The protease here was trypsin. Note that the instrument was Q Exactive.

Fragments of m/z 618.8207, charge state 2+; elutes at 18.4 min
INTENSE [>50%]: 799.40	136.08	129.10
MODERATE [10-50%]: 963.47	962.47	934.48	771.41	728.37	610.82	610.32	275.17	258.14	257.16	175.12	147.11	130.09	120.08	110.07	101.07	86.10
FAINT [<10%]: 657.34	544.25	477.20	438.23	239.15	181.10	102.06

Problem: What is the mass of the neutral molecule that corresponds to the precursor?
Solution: (m/z − 1.00728) × 2 = 1235.627 Da.

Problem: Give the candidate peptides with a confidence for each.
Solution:
#1 GRESNIAAYQK 99%

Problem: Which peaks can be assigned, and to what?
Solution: {"Imm-L/I": 86.10, "Imm-Q": 101.07, "Imm-E": 102.06, "y1-H2O": 129.10, "y1-NH3": 130.09, "Imm-Y": 136.08, "y1": 147.11, "y2-H2O": 257.16, "y2-NH3": 258.14, "y2": 275.17, "y3": 438.23, "b5": 544.25, "b6": 657.34, "b7": 728.37, "a8": 771.41, "b8": 799.40, "a9": 934.48, "b9": 962.47, "b9 iso1": 963.47}

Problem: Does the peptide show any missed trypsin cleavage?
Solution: The count is 1, after R2.